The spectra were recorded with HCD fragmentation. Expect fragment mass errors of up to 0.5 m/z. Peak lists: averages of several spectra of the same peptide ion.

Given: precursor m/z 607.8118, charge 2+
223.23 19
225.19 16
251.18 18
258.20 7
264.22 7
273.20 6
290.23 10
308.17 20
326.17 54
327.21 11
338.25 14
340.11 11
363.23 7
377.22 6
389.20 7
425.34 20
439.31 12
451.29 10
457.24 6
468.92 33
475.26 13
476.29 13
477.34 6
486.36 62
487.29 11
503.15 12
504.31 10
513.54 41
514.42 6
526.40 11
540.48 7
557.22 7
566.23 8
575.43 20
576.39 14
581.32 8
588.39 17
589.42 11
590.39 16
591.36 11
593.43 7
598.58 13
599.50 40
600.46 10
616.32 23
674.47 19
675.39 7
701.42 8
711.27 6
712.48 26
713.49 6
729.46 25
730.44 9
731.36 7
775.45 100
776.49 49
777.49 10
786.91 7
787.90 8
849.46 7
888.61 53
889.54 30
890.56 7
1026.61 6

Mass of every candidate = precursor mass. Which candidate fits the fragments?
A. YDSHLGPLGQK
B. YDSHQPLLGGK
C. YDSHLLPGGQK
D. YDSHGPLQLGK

C = YDSHLLPGGQK.

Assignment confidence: 99%
Fragment ions:
ion	m/z
y4	389.20
y5 +P	486.36
y7 +LL	712.48
y8 +H	849.46
y8^2+	425.34
y9^2+ +S	468.92
y10^2+ +D	526.40
b4	503.15
b5 +L	616.32
b6 +L	729.46
y2-17	258.20
y6-18	581.32
a2	251.18
a3	338.25
a4	475.26
a5	588.39
a6	701.42
y5 M+1	487.29
y7 M+1	713.49
b6 M+1	730.44